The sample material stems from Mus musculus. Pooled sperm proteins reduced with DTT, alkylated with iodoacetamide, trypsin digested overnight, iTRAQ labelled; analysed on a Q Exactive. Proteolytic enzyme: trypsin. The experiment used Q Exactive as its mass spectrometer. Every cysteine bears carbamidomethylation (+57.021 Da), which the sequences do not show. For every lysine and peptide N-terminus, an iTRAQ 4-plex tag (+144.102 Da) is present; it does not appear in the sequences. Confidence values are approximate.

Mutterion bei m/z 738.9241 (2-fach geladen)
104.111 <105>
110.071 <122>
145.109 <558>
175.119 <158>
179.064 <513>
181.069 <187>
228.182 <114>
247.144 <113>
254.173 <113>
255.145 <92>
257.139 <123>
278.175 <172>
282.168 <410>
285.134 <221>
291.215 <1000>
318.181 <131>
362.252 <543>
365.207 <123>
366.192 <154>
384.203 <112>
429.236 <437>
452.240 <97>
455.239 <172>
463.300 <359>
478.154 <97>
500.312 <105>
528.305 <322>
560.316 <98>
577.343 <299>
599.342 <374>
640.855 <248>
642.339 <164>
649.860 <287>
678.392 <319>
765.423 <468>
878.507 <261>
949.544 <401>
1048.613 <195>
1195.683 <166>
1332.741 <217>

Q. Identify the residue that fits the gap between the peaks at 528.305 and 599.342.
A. With a residue mass of 71.037, alanine (A) matches the gap of 71.037.

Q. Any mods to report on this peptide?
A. Modifications to report: none.

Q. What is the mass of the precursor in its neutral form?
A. The m/z less the proton mass (1.00728), all multiplied by 2, is 1475.834 Da.

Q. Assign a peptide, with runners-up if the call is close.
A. HFVALSTNTAK
Certainty: confident

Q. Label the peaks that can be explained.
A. y1+ (291.215), y2+ (362.252), y3+ (463.300), y4+ (577.343), y5+ (678.392), y6+ (765.423), y7+ (878.507), y8+ (949.544), y9+ (1048.613), y10+ (1195.683), b1+ (282.168), b2+ (429.236), b3+ (528.305), b4+ (599.342), y4-NH3+ (560.316), a1+ (254.173), a3+ (500.312), int(FV) (247.144), int(FVA) (318.181), immonium H (110.071), cleaved tag (145.109)